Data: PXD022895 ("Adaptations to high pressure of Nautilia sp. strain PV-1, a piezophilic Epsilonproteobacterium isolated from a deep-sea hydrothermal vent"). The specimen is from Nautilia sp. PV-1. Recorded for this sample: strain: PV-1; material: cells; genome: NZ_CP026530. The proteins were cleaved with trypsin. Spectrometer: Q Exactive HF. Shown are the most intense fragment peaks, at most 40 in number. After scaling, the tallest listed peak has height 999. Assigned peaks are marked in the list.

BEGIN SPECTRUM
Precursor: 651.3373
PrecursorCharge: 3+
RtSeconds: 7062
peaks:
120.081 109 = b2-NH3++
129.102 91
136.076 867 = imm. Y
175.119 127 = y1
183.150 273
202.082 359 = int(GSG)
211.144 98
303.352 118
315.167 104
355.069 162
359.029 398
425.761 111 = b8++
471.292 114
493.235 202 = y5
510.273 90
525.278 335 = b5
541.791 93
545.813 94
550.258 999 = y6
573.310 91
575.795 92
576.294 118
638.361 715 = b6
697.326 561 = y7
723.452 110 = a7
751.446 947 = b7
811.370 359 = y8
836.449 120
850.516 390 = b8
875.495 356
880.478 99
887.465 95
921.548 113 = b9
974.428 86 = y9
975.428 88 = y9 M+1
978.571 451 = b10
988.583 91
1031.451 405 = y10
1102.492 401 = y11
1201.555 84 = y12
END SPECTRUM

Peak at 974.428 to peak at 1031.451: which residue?
A difference of 57.023 is observed; it matches glycine (G), residue mass 57.021.

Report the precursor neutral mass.
Neutral mass: 1950.990 Da; formula: (m/z − 1.00728) × 3.

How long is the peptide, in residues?
19 amino acid residues.

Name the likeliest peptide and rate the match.
VRPGDIIVAGYNFGSGSSR
Match confidence: 99%
Also possible: none in contention